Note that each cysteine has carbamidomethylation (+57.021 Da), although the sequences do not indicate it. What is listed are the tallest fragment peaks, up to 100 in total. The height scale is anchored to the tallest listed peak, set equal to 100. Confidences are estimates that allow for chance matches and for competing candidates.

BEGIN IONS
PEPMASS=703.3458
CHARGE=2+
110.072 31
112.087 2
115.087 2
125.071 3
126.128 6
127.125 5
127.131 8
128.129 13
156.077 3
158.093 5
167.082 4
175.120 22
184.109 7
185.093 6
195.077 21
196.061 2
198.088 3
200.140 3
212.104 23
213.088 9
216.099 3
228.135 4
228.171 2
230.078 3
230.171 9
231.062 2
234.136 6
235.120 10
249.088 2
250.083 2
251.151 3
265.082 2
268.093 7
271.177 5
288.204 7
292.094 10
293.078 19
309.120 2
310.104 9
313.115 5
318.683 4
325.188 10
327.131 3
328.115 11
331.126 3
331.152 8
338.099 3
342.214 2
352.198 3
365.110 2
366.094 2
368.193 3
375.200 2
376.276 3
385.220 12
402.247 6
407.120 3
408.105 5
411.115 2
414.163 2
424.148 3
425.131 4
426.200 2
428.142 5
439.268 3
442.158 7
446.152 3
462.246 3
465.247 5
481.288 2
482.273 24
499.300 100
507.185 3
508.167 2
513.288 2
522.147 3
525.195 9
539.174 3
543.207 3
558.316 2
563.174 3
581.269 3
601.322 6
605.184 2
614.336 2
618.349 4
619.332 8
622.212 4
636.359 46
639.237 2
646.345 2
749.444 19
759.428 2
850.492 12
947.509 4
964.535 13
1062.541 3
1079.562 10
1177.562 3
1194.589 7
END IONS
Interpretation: NPN[Deamidated]N[Deamidated]NTIHPNLR [high, 99%]
Mods: deamidation on N3 and deamidation on N4
Monoisotopic mass: 1404.6746 Da
Error: +1.7 ppm
Share of listed intensity explained: 71%
Cleavages seen: 10 of 11
Organism: Mus musculus
Neutral mass: 1404.677 Da
What each peak is:
y4	499.300
y5	636.359
imm H	110.072
y4-NH3	482.273
b2	212.104
y1	175.120
b2-NH3	195.077
y6	749.444
y8	964.535
y3-NH3	385.220
y7	850.492
int. PN[Deamidated]N[Deamidated]	328.115
y9	1079.562
int. PNL	325.188
int. HP	235.120
b3-NH3	310.104
int. PN[Deamidated]	213.088
y5-NH3	619.332
a2	184.109
y2	288.204
b4	442.158
y10	1194.589
y3	402.247
int. PN[Deamidated]-CO	185.093
y2-NH3	271.177
int. N[Deamidated]NT-H2O	313.115
y1-NH3	158.093
y8-NH3	947.509
b4-NH3	425.131
int. NL	228.135
int. N[Deamidated]NT	331.126
int. NL-CO	200.140
int. IHPN	462.246
int. NT-H2O	198.088
int. TIH	352.198
int. NT	216.099
b3	327.131
int. N[Deamidated]N[Deamidated]NT	446.152
int. N[Deamidated]N	230.078
y10-NH3	1177.562
int. IH	251.151
b4-H2O	424.148
int. PN[Deamidated]N[Deamidated]NT	543.207
b5-NH3	539.174
y9-NH3	1062.541
y4-H2O	481.288
int. N[Deamidated]N[Deamidated]	231.062
b3-H2O	309.120
b6-H2O	639.237
imm R-NH3	112.087
a4	414.163

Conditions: The sample was prepared from Mus musculus. Recorded for this sample: strain: C57BL/6J; material: pancreatic islets.